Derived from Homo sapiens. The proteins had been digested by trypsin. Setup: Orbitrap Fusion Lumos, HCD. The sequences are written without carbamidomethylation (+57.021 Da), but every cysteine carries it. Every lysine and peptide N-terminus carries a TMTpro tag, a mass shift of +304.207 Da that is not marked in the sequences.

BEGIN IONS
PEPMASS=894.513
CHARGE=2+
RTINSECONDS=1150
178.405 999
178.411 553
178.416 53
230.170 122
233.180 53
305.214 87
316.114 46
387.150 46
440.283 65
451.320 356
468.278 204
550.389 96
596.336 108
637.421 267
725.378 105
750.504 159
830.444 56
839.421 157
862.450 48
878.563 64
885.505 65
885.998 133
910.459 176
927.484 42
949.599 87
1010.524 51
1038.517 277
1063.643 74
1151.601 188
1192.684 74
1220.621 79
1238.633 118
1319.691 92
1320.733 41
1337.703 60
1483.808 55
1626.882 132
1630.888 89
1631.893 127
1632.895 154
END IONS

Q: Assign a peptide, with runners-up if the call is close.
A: YQENAQLSVK
Match probability: 99%

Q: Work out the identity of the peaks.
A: 305.214: tag ion | 440.283: a1 | 451.320: y1 | 468.278: b1 | 550.389: y2 | 596.336: b2 | 637.421: y3 | 725.378: b3 | 750.504: y4 | 839.421: b4 | 878.563: y5 | 885.505: precursor-H2O++ | 885.998: precursor-NH3++ | 910.459: b5 | 949.599: y6 | 1010.524: a6 | 1038.517: b6 | 1063.643: y7 | 1151.601: b7 | 1192.684: y8 | 1220.621: b8-H2O | 1238.633: b8 | 1319.691: b9-H2O | 1320.733: y9 | 1337.703: b9